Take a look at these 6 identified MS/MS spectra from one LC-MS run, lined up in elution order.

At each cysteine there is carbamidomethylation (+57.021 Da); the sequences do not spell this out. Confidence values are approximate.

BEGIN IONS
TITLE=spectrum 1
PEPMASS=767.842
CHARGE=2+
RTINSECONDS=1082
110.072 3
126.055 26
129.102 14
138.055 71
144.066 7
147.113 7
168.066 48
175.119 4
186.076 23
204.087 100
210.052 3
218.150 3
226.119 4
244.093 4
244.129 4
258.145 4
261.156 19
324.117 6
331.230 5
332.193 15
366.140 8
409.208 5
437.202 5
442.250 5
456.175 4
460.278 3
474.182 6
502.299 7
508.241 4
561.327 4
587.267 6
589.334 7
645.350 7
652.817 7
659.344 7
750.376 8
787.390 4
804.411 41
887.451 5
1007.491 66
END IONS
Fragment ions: 147.11 is y1, 218.15 is y2, 331.23 is y3, 460.28 is y4, 561.33 is y5, 244.09 is b2, 474.18 is b4, 587.27 is b5, 129.10 is y1-H2O, 456.18 is b4-H2O, 138.06 is HexNAc fragment, 144.07 is HexNAc fragment, 168.07 is HexNAc-2H2O, 186.08 is HexNAc-H2O, 204.09 is HexNAc, 366.14 is HexHexNAc, 804.41 is Y0, 1007.49 is Y1
Sequences that fit:
1. N[Glycan:HexNAc2Hex2]ETEIAK - very likely, 90%

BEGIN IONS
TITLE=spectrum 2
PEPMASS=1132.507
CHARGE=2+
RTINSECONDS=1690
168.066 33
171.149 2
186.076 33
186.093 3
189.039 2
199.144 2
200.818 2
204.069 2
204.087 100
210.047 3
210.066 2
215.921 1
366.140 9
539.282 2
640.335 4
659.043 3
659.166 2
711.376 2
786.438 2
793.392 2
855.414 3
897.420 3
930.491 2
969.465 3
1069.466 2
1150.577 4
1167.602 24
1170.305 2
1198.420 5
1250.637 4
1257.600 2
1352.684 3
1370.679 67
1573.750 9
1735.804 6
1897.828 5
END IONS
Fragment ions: 539.28 is y4, 640.34 is y5, 711.38 is y6, 855.41 is y8, 969.47 is y9, 199.14 is b2, 171.15 is a2, 168.07 is HexNAc-2H2O, 186.08 is HexNAc-H2O, 204.09 is HexNAc, 366.14 is HexHexNAc, 1167.60 is Y0, 1370.68 is Y1, 1573.75 is Y2, 1735.80 is Y3, 1897.83 is Y4
Sequences that fit:
1. VVN[Glycan:HexNAc3Hex3]GSATQYTK isolated at M+1 - very likely, 90%

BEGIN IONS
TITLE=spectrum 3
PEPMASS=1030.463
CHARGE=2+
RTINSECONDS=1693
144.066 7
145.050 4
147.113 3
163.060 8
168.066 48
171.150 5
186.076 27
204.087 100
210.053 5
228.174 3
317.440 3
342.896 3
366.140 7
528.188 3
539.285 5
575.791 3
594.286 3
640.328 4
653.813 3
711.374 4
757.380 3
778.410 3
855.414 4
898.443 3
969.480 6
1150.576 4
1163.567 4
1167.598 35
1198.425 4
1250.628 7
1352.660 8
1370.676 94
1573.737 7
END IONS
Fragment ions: 147.11 is y1, 539.29 is y4, 640.33 is y5, 711.37 is y6, 855.41 is y8, 969.48 is y9, 757.38 is b8, 171.15 is a2, 144.07 is HexNAc fragment, 168.07 is HexNAc-2H2O, 186.08 is HexNAc-H2O, 204.09 is HexNAc, 366.14 is HexHexNAc, 528.19 is Hex2HexNAc, 1167.60 is Y0, 1370.68 is Y1, 1573.74 is Y2
Sequences that fit:
1. VVN[Glycan:HexNAc2Hex3]GSATQYTK - very likely, 90%

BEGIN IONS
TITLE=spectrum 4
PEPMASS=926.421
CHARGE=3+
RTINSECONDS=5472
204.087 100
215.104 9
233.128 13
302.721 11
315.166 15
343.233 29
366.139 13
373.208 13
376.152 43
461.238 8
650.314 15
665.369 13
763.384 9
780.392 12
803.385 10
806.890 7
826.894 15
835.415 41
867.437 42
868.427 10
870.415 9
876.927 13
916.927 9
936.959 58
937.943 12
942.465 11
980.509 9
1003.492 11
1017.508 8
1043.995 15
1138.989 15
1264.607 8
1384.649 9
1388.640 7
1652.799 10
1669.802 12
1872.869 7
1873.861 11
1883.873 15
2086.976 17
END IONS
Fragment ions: 343.23 is y3, 665.37 is y6, 780.39 is y7, 867.44 is y8, 980.51 is y9, 1669.80 is y15, 835.42 is y15^2, 215.10 is b2, 1017.51 is b9, 763.38 is y7-NH3, 1652.80 is y15-NH3, 826.89 is y15-NH3^2, 204.09 is HexNAc, 366.14 is HexHexNAc, 942.47 is Y0^2, 1044.00 is Y1^2, 2086.98 is Y1, 315.17 is internal-ISN, 376.15 is internal-PYD
Sequences that fit:
1. DVPYDISN[Glycan:HexNAc2Hex3]ISDANHPVK isolated at M+1 - very likely, 90%

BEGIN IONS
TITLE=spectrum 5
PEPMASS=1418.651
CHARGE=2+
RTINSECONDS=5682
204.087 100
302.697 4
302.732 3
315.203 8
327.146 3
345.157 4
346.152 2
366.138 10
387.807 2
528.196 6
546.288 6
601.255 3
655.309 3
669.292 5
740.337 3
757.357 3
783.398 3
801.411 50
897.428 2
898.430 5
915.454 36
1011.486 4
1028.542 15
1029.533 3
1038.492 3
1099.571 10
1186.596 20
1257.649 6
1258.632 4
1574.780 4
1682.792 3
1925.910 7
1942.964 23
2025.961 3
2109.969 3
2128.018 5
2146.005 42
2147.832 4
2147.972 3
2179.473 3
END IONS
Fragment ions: 315.20 is y3, 546.29 is y6, 801.41 is y9, 915.45 is y10, 1028.54 is y11, 1099.57 is y12, 1186.60 is y13, 1257.65 is y14, 345.16 is b3, 757.36 is b7, 783.40 is y9-H2O, 898.43 is y10-NH3, 327.15 is b3-H2O, 669.29 is b6-NH3, 740.34 is b7-NH3, 897.43 is b9-H2O, 1011.49 is b10-NH3, 204.09 is HexNAc, 366.14 is HexHexNAc, 528.20 is Hex2HexNAc, 1942.96 is Y0, 2146.01 is Y1
Sequences that fit:
1. GWTLNN[Glycan:HexNAc2Hex3]ASAINPGTSGSPAK isolated at M+1 - very likely, 90%

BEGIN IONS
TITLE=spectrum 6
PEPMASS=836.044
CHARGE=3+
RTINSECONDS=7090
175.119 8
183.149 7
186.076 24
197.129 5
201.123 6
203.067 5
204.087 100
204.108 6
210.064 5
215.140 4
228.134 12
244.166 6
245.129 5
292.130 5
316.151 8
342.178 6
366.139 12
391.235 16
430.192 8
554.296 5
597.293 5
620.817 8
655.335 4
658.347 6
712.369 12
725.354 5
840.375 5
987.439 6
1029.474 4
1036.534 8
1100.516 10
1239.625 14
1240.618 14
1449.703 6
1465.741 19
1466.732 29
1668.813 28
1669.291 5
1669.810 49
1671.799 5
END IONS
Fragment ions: 391.24 is y3, 554.30 is y4, 655.34 is y5, 712.37 is y6, 1036.53 is y9, 203.07 is b2, 316.15 is b3, 430.19 is b4, 186.08 is HexNAc-H2O, 204.09 is HexNAc, 366.14 is HexHexNAc, 1465.74 is Y0, 1668.81 is Y1, 228.13 is internal-LN, 245.13 is internal-PF, 1466.73 is Y0 isotope, 1669.81 is Y1 isotope
Sequences that fit:
1. SDLNPLNGTYPFK with an N-glycan of about 1038 Da, composition not settled, taking the precursor as the M+2 isotope peak - very likely, 90%

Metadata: Species listed for the study: Caenorhabditis elegans and Homo sapiens. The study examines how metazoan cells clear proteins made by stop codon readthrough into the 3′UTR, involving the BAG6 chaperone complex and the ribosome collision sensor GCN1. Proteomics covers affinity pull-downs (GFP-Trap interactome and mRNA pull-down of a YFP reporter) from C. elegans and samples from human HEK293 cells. Digestion protease: trypsin. MS/MS on Q Exactive HF, fragmentation by HCD.